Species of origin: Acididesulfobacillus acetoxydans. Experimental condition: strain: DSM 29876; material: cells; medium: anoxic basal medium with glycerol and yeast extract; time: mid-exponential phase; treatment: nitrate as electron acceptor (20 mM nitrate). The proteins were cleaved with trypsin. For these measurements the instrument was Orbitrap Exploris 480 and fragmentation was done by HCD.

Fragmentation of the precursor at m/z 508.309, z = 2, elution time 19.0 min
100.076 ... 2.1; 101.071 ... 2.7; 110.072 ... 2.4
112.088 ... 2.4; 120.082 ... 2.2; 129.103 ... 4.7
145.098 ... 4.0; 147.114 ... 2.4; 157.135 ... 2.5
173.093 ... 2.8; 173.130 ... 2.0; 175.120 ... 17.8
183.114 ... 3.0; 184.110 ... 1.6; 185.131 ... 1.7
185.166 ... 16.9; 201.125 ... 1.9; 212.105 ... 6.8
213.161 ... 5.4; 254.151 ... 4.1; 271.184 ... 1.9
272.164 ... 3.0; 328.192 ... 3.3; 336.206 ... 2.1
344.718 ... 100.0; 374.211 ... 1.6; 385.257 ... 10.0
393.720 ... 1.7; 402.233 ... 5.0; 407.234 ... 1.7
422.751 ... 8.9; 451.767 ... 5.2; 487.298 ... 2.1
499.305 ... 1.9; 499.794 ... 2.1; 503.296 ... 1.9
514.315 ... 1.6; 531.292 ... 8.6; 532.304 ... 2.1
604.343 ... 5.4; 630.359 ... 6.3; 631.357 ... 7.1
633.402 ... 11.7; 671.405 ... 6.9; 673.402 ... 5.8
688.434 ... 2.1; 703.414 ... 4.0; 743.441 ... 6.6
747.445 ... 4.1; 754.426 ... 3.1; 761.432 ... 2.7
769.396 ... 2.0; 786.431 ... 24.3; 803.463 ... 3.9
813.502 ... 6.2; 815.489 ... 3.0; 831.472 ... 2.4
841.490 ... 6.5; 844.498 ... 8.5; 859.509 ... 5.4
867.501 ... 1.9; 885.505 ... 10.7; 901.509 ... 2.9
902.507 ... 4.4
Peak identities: {"y1": 175.12, "y3": 385.26, "y4++": 271.18, "y5": 688.43, "y5++": 344.72, "y6": 803.46, "y6++": 402.23, "y7++": 451.77, "b2": 213.16, "b3": 328.19, "b5": 631.36, "b7": 841.49, "y5-NH3": 671.41, "y5-NH3++": 336.21, "y6-NH3": 786.43, "y6-NH3++": 393.72, "y7-NH3": 885.51, "a2": 185.17, "a7": 813.50, "precursor-H2O++": 499.31, "precursor-NH3++": 499.79, "internal FRPL": 514.32, "imm R-NH3": 112.09, "imm F": 120.08}
Best match: IVDFRPLR (0.99)
Formula: C47H78N14O11
Calculated monoisotopic mass: 1014.5974 Da
Share of listed intensity explained: 61%
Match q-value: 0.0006
Protein match: Prokaryotic membrane lipoprotein lipid attachment site profile (DEACI_1834, A0A8S0WXX1)
Protein's organism: Acididesulfobacillus acetoxydans
Measured neutral mass: 1014.603 Da
Order taken from the database: P6-L7